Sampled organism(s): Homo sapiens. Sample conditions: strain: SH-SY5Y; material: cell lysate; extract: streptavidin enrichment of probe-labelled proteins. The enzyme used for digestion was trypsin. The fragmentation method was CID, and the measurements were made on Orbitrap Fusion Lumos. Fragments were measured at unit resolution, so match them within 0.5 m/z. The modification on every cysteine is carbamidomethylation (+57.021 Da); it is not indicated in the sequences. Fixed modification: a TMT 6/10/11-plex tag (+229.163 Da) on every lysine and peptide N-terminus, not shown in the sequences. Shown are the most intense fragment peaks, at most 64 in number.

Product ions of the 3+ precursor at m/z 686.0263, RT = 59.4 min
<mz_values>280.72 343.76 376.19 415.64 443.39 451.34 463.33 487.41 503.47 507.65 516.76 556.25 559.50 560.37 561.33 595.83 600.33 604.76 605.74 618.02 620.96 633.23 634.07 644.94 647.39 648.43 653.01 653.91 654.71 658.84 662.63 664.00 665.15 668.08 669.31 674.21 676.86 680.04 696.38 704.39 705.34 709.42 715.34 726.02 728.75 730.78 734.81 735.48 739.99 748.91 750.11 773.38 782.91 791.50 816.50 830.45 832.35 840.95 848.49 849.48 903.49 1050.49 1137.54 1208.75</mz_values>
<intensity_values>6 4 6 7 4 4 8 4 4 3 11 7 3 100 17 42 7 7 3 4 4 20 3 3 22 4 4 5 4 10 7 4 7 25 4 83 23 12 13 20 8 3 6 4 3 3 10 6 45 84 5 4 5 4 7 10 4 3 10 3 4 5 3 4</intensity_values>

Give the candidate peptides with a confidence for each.
- ASVLDTSM(+15.99)SAGSGSPSK | 99%

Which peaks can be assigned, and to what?
m/z 560.37: y3
m/z 748.91: b14²⁺
m/z 739.99: b14-H2O²⁺
m/z 595.83: b10-H2O²⁺
m/z 668.08: b12-H2O²⁺
m/z 676.86: b12²⁺
m/z 647.39: y4
m/z 633.23: b11²⁺
m/z 704.39: y5
m/z 561.33: y3 isotope
m/z 696.38: b13-H2O²⁺
m/z 680.04: precursor-H2O³⁺
m/z 516.76: b8-H2O²⁺
m/z 830.45: y7-H2O
m/z 848.49: y7
m/z 463.33: y2
m/z 600.33: b4
m/z 816.50: b6
m/z 280.72: y3²⁺
m/z 376.19: y1
m/z 715.34: b5
m/z 1050.49: b8
m/z 903.49: b7
m/z 648.43: y4 isotope
m/z 487.41: b3
m/z 1208.75: b10
m/z 620.96: y11²⁺
m/z 791.50: y6
m/z 728.75: y13²⁺
m/z 849.48: y7 isotope
m/z 1137.54: b9
m/z 840.95: b16²⁺

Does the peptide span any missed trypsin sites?
No, none.

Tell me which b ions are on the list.
b3, b4, b5, b6, b7, b8, b9, b10, b11, b12, b14 and b16.

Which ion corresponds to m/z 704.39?
The m/z 704.39 peak is y5, meaning the last 5 residues (GSPSK), charge 1+.